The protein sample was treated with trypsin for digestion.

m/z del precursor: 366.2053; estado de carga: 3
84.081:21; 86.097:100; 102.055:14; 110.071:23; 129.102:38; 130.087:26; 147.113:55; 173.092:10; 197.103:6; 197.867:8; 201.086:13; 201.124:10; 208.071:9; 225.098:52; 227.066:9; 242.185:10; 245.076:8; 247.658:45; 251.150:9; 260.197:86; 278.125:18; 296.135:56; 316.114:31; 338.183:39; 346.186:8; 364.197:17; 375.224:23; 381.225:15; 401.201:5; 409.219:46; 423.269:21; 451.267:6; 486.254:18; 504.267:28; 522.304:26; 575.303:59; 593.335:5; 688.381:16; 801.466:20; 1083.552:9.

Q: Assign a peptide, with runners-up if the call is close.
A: ASHLIAEDLK
Assignment confidence: secure, 99%
Could also be: none close

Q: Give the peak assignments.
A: y1 at 147.113, y2 at 260.197, y3 at 375.224, y4 at 504.267, y5 at 575.303, y6 at 688.381, y7 at 801.466, b3 at 296.135, b4 at 409.219, b5 at 522.304, b6 at 593.335, y1-H2O at 129.102, y1-NH3 at 130.087, y2-H2O at 242.185, y4-H2O at 486.254, b3-H2O at 278.125, a4 at 381.225, internal AE-CO at 173.092, internal SH-CO at 197.103, internal AE at 201.086, internal SH at 225.098, internal ED-H2O at 227.066, internal ED at 245.076, internal HL at 251.150, internal AED at 316.114, internal SHL at 338.183, internal SHLI at 451.267, immonium K-NH3 at 84.081, immonium L/I at 86.097, immonium E at 102.055, immonium H at 110.071

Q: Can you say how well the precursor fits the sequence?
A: The calculated m/z comes out at 366.2048, for an error of +1.5 ppm.